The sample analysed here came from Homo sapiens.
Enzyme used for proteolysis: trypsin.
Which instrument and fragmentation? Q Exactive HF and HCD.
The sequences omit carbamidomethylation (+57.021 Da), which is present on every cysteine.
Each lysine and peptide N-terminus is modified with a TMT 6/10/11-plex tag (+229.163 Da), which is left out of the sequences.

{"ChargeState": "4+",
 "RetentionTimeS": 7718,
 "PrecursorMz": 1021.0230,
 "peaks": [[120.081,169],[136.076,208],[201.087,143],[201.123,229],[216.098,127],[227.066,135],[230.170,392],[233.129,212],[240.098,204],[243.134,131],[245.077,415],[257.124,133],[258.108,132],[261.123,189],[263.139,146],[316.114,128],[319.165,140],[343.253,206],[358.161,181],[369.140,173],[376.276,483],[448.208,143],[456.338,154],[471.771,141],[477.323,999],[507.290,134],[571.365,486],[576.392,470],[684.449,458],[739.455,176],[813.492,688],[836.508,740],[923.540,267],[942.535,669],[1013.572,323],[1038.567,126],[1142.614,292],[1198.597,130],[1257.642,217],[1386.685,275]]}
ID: IIDLEEAEDEIEDIQQEITVLSQCDSPYVTK
Probability correct: 99%
Formula: C171[13C]8H288N38[15N]2O65S | Calculated monoisotopic mass: 4080.0390 Da | Error: +5.9 ppm | Matched intensity: 92% | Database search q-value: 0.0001 | Protein: Serine/threonine-protein kinase 24 (STK24, Q9Y6E0) | Observed mass: 4080.063 Da | Order not fixed by the main ion series: I11-Q23
Fragment assignments:
- immonium Y, 136.08
- internal EA, 201.09
- internal TV, 201.12
- internal SQ, 216.10
- internal ED-H2O, 227.07
- cleaved tag, 230.17
- internal PY-CO, 233.13
- internal QE-H2O, 240.10
- internal LE, 243.13
- internal ED, 245.08
- internal QQ, 257.12
- internal QE, 258.11
- internal PY, 261.12
- internal YV, 263.14
- internal AED, 316.11
- b1, 343.25
- internal DLE, 358.16
- y1, 376.28
- b2, 456.34
- y2, 477.32
- b3, 571.37
- y3, 576.39
- b4, 684.45
- y4, 739.46
- b5, 813.49
- y5, 836.51
- y6, 923.54
- b6, 942.54
- b7, 1013.57
- y7, 1038.57
- b8, 1142.61
- y8, 1198.60
- b9, 1257.64
- b10, 1386.69